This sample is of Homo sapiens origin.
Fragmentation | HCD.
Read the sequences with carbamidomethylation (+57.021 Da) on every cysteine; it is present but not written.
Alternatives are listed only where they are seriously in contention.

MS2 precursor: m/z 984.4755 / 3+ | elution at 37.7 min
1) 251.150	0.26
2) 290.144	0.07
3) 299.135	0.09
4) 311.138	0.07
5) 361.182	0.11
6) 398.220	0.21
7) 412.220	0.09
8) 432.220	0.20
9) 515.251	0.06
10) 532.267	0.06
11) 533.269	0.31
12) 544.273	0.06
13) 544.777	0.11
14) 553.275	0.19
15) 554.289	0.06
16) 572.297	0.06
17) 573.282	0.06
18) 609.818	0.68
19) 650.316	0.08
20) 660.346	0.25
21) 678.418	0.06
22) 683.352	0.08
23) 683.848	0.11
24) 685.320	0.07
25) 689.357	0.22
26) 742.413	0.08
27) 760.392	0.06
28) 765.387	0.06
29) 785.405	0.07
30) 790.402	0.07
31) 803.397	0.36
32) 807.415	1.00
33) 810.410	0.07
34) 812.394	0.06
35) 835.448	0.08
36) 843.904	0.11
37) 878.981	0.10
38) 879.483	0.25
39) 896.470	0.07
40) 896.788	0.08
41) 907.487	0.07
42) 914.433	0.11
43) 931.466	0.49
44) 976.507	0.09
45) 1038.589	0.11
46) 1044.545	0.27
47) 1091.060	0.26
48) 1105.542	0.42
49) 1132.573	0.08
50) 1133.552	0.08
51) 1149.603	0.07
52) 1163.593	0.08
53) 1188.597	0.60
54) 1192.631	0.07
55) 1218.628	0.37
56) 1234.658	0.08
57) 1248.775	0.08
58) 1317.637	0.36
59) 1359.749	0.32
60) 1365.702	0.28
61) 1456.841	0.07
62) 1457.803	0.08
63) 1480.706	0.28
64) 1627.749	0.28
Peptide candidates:
  [Acetyl]-M[Oxidation]HPALSAFPSNIFYEGSLQNGVTAADR | fairly high, 90%
Mods: acetylation on the N-terminus and oxidation on M1
Formula: C130H195N35O42S
Mass error: +4.3 ppm
Order taken from the database: M1-I12, G16-S17, G21-V22, D26-R27
Peaks accounted for:
| m/z | ion |
|---|---|
| 1188.597 | y(12) |
| 931.466 | y(9) |
| 803.397 | y(8) |
| 1317.637 | y(13) |
| 533.269 | y(5) |
| 1627.749 | y(15) |
| 1480.706 | y(14) |
| 1044.545 | y(10) |
| 689.357 | y(7) |
| 432.220 | y(4) |
| 361.182 | y(3) |
| 914.433 | y(9)-NH3 |
| 412.220 | int. PSNI |
| 299.135 | int. PSN |
| 650.316 | y(13)-H2O^2 |
| 290.144 | y(2) |
| 515.251 | y(5)-H2O |